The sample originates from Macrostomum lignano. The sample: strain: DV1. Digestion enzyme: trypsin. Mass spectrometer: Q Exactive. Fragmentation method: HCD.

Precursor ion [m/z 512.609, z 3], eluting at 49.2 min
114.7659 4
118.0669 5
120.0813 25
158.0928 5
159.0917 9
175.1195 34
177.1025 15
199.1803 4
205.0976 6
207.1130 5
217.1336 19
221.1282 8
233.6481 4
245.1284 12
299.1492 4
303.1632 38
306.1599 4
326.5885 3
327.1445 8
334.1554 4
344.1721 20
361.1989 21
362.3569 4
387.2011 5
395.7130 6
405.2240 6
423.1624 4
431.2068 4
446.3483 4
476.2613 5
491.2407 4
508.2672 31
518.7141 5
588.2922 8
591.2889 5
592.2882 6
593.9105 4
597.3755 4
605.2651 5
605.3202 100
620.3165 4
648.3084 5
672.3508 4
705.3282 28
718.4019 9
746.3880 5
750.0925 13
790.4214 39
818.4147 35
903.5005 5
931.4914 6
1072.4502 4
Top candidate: TFRNEGLLPFWR, almost certain
Chemical formula: C73H106N20O17 | Monoisotopic mass: 1534.8045 Da | Intensity explained: 78% | Bond coverage: 8 of 11 | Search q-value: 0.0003 | Protein: ADP/ATP translocase (BOX15_Mlig015634g1, A0A267FYQ0) | Precursor neutral mass: 1534.805 Da | Order not fixed by the main ion series: T1-R3, N4-E5
Peaks accounted for: 120.0813 imm F; 158.0928 y1-NH3; 159.0917 imm W; 175.1195 y1; 217.1336 internal PF-CO; 221.1282 a2; 245.1284 internal PF; 303.1632 y4++; 306.1599 internal FW-CO; 334.1554 internal FW; 344.1721 y2-NH3; 361.1989 y2; 405.2240 b3; 431.2068 internal PFW; 491.2407 y3-NH3; 508.2672 y3; 588.2922 y4-NH3; 605.3202 y4; 620.3165 a5; 648.3084 b5; 672.3508 b11-H2O++; 705.3282 b6; 718.4019 y5; 790.4214 a7; 818.4147 b7; 903.5005 a8; 931.4914 b8